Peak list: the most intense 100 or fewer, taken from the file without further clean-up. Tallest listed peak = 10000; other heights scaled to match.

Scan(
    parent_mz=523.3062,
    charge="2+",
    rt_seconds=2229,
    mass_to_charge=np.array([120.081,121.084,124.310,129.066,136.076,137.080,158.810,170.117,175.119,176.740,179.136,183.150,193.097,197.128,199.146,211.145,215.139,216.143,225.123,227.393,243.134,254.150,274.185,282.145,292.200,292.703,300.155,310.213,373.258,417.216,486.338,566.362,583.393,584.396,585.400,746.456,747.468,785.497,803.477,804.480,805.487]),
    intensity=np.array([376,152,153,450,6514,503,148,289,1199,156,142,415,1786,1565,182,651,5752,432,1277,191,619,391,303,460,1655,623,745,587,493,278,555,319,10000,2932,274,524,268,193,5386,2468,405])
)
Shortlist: {"EIGYPLVVR": 0.99}
Modifications: none
Calculated mass: 1044.5968 Da
Matched intensity: 87%
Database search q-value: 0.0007
Source protein: Carbamoyl phosphate synthase large chain (carB, P63737)
Location: 707-715
Protein's organism: Escherichia coli
Measured neutral mass: 1044.598 Da
Order not shown by the fragments: E1-I2
Annotation:
ion	m/z
y1+	175.119
y2+	274.185
y3+	373.258
y4+	486.338
y5+	583.393
y5++	292.200
y6+	746.456
y7+	803.477
b2+	243.134
b3+	300.155
y5-NH3+	566.362
b2-H2O+	225.123
b3-H2O+	282.145
a2+	215.139
internal PL-CO	183.150
internal VV	199.146
internal PL	211.145
internal PLV	310.213
imm Y	136.076
imm Y 13C	137.080
a2+ 13C	216.143
y5++ 13C	292.703
y5+ 13C	584.396
y5+ 13C2	585.400
y7+ 13C	804.480
y7+ 13C2	805.487

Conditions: The study covers Escherichia coli and Saccharomyces cerevisiae. Enzyme used for proteolysis: trypsin. MS instrument: Orbitrap Exploris 480 | fragmentation: HCD.